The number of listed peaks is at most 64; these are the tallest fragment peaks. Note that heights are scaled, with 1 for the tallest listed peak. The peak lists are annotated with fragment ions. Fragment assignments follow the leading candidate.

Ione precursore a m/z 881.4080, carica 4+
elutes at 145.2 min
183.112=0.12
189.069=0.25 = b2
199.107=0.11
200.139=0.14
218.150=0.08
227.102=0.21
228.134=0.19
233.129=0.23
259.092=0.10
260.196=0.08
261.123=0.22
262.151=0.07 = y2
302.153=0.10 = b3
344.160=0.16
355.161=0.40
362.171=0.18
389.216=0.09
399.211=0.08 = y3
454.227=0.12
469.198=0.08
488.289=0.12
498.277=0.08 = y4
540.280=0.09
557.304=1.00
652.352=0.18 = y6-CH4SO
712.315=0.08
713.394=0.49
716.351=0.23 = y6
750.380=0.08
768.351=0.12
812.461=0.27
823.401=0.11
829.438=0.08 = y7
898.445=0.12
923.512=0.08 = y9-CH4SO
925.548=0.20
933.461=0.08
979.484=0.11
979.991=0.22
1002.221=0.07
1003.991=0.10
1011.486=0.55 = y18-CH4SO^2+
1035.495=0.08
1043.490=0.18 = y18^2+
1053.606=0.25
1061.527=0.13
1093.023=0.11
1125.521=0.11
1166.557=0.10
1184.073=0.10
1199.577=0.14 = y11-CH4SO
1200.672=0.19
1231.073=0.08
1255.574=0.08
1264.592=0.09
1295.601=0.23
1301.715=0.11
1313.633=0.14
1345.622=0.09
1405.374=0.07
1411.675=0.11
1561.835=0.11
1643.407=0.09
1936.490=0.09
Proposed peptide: GMLNPEQVEEFYPELRDPDM[Oxidation]ESAIAM[Oxidation]VHSR - probable
Mods: oxidation on M20 and oxidation on M26
Molecular formula: C150H232N40O52S3
Monoisotopic mass: 3521.5901 Da
Precursor mass error: +3.6 ppm
Cleavages seen: 8 of 29
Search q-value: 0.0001
Observed mass: 3521.603 Da
Order not shown by the fragments: G1-M2, N4-Y12, P13-A23, A25-M26, S29-R30
Another precursor seems to contribute: VTPYTFGALVGVPAGNAK/2 at m/z 881.48, with y2 218.150, y4 389.216, y6 557.304, y8 713.394, y9 812.461, y10 925.548, y12 1053.606, y13 1200.672, y14 1301.715, y16 1561.835

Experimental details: Sampled organism(s): Chlorobaculum tepidum TLS. Sample conditions: material: whole cell lysate; time: 20 hours post incubation. Cleaved with trypsin. Fragmentation | HCD.